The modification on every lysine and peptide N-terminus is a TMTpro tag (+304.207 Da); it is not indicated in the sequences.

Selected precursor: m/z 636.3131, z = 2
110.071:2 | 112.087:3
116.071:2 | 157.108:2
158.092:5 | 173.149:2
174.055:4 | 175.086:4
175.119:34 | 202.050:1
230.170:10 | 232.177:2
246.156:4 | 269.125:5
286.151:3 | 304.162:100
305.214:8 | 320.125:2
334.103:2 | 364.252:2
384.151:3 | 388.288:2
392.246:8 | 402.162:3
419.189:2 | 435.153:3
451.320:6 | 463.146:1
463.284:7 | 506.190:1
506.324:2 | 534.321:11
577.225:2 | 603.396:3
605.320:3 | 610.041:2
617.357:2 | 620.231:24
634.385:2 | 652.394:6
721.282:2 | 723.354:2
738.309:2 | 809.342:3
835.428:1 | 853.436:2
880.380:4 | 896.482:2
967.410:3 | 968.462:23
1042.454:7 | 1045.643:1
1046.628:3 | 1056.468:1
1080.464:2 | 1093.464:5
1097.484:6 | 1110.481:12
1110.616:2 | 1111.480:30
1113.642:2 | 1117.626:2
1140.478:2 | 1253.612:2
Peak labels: y1 = 175.119, y2 = 304.162, y3 = 419.189, y5 = 738.309, y6 = 809.342, y7 = 880.380, b1 = 392.246, b2 = 463.284, b3 = 534.321, b5 = 853.436, b6 = 968.462, y1-H2O = 157.108, y1-NH3 = 158.092, y2-H2O = 286.151, y3-NH3 = 402.162, y4-NH3 = 620.231, y5-NH3 = 721.282, b4-H2O = 617.357, b5-H2O = 835.428, a1 = 364.252, a3 = 506.324, int. TW(+31.99) = 320.125, int. W(+31.99)D = 334.103, int. TW(+31.99)D = 435.153, int. W(+31.99)DE = 463.146, int. ATW(+31.99)D = 506.190, R-NH3 immonium = 112.087, tag ion = 305.214
ID: SAATW(+31.99)DER, probability 0.90
Mods: dioxidation on W5; Monoisotopic mass: 1270.6114 Da; Mass error: +0.2 ppm; Bonds covered: 6 of 7; Protein: Spectrin beta chain, non-erythrocytic 1 (Sptbn1, Q62261)

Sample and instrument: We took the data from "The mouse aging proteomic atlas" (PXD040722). Sample organism: Mus musculus. Recorded for this sample: strain: C57BL/6J; genotype: wild type; mixed in run: ages 6, 15, 24 and 30 months. The digest was prepared with trypsin. Analysis was carried out on Orbitrap Fusion Lumos.